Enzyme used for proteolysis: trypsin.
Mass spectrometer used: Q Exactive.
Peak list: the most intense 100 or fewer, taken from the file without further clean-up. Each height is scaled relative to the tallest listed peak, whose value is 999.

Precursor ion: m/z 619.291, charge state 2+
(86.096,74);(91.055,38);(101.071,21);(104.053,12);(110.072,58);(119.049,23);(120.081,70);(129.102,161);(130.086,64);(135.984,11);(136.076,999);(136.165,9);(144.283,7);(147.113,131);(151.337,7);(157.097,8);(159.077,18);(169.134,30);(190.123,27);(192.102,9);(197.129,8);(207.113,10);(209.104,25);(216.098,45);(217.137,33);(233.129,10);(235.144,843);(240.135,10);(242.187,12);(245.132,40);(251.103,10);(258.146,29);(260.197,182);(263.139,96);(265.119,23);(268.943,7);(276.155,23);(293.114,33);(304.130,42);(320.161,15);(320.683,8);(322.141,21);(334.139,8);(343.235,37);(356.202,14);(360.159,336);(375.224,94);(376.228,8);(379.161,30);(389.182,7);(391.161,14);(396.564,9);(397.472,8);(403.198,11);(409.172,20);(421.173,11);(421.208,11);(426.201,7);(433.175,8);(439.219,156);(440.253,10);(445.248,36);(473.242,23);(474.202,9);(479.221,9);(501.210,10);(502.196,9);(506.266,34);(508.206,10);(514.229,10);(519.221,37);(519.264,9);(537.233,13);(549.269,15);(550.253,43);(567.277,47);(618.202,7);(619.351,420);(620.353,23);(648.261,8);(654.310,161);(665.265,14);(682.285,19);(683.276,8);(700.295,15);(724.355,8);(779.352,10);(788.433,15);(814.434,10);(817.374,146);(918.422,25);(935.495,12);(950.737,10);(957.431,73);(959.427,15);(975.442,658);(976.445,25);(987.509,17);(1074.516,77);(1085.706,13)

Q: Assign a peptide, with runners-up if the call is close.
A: YVGTYSQYEK [high, 99%]

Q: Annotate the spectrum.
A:
101.071	imm. Q
129.102	y_1-H2O
130.086	y_1-NH3
136.076	imm. Y
147.113	y_1
157.097	internal VG
159.077	internal GT
216.098	internal SQ
235.144	a_2
245.132	b_2-H2O
251.103	internal YS
258.146	y_2-H2O
263.139	b_2
265.119	internal TY
276.155	y_2
293.114	internal YE
304.130	internal GTY-H2O
320.161	b_3
322.141	internal GTY
379.161	internal YSQ
403.198	b_4-H2O
409.172	internal GTYS
421.173	internal QYE
421.208	b_4
439.219	y_3
479.221	y_8-H2O++
508.206	internal SQYE
549.269	y_4-H2O
550.253	y_4-NH3
567.277	y_4
654.310	y_5
817.374	y_6
918.422	y_7
957.431	y_8-H2O
975.442	y_8
976.445	y_8 M+1
1074.516	y_9

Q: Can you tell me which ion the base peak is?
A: Peak m/z 136.076 -> imm. Y: the immonium ion of tyrosine.

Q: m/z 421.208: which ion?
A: The ion at m/z 421.208 is b_4, corresponding to the first 4 residues (YVGT), charge 1+.

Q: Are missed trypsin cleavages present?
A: Zero.

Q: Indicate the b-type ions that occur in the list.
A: b2, b3 and b4.